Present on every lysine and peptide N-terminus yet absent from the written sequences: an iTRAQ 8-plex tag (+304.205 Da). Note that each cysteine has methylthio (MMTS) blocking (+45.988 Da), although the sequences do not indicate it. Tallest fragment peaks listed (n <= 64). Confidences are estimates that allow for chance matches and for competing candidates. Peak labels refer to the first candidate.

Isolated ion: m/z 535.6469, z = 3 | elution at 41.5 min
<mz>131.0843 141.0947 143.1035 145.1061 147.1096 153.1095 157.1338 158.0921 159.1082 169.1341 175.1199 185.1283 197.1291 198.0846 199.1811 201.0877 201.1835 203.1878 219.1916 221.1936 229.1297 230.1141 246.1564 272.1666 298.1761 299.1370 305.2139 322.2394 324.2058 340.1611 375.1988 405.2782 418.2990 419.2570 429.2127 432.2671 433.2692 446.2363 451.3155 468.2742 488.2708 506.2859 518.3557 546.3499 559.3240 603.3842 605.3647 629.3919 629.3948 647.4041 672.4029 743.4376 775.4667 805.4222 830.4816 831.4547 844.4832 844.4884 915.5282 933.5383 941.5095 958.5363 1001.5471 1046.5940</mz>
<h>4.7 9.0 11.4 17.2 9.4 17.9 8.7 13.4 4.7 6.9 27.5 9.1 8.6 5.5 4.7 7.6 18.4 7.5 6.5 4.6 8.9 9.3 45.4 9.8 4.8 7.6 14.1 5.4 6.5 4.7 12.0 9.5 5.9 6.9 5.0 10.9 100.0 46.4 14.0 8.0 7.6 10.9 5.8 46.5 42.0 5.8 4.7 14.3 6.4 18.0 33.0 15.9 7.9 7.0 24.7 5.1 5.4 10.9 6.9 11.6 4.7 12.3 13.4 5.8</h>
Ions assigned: [(175.1199, "y1 +R"), (246.1564, "y2 +A"), (375.1988, "y3 +E"), (446.2363, "y4 +A"), (559.3240, "y5 +L"), (672.4029, "y6 +L"), (743.4376, "y7 +A"), (830.4816, "y8 +S"), (958.5363, "y9 +Q"), (433.2692, "b1 +Q"), (546.3499, "b2 +I"), (647.4041, "b3 +T"), (775.4667, "b4 +Q"), (933.5383, "b6 +SA"), (1046.5940, "b7 +L"), (158.0921, "y1-NH3"), (229.1297, "y2-NH3"), (429.2127, "y4-NH3"), (941.5095, "y9-NH3"), (629.3919, "b3-H2O"), (844.4832, "b5-H2O"), (915.5282, "b6-H2O"), (405.2782, "a1"), (518.3557, "a2"), (157.1338, "internal AL-CO"), (185.1283, "internal AL"), (201.0877, "internal AE"), (230.1141, "internal TQ"), (305.2139, "cleaved tag")]
Proposed sequence: QITQSALLAEAR
Probability: 99%
Alternative assignments: n/a
Mods: only the fixed ones
Elemental formula: C62[13C]7H121N20[15N]O22
Bonds covered: 11 of 11
From protein: DNA-dependent protein kinase catalytic subunit (PRKDC, P78527)
Protein's organism: Homo sapiens
Measured neutral mass: 1603.919 Da
Residues the ladder does not order: none

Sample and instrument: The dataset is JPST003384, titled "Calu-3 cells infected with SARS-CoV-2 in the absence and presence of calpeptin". Taxonomy: Homo sapiens. The sample: strain: Calu-3; material: cells. The digesting enzyme was trypsin. Mass spectrometer: TripleTOF 5600.